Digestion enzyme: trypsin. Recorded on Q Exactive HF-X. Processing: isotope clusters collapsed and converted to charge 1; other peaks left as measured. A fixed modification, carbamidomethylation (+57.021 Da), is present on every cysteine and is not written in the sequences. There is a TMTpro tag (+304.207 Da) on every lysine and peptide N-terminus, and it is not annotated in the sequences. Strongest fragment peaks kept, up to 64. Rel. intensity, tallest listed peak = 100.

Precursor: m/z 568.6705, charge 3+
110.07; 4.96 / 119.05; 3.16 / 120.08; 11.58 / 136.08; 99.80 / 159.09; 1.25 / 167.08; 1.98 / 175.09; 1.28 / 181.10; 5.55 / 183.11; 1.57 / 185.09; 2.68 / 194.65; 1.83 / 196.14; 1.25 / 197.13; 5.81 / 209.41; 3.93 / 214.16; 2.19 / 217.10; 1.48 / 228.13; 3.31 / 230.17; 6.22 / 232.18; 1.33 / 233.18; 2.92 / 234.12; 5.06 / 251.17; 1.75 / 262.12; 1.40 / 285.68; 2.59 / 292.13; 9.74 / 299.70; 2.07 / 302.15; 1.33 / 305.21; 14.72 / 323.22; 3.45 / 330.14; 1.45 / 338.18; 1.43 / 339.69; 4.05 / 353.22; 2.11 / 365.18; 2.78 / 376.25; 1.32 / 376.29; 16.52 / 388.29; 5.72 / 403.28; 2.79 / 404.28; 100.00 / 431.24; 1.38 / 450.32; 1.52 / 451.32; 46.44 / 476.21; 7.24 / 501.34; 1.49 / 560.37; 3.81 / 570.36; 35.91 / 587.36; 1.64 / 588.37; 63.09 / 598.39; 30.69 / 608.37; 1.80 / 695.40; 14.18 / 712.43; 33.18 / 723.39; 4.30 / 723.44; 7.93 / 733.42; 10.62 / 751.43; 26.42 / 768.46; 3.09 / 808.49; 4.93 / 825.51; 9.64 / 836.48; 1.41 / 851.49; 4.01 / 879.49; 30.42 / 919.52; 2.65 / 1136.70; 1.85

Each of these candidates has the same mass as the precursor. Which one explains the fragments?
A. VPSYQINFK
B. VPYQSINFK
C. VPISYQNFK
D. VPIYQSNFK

It's A: VPSYQINFK.

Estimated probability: 99%
Explained peaks: b(1)+ = 404.28, Imm-Y = 136.08, b(3)+ = 588.37, y(1)+ = 451.32, b(3)-H2O+ = 570.36, y(3)+ = 712.43, y(2)+ = 598.39, b(5)+ = 879.49, b(4)+ = 751.43, a(1)+ = 376.29, cleaved tag = 305.21, y(3)-NH3+ = 695.40, Imm-F = 120.08, b(4)-H2O+ = 733.42, int(YQ) = 292.13, y(4)+ = 825.51, a(4)+ = 723.44, int(PSYQ) = 476.21, int(NF-CO) = 234.12, y(4)-NH3+ = 808.49, a(5)+ = 851.49, a(3)+ = 560.37, int(IN) = 228.13, int(PS) = 185.09, y(2)++ = 299.70, int(PS-H2O) = 167.08, b(2)+ = 501.34, int(NF) = 262.12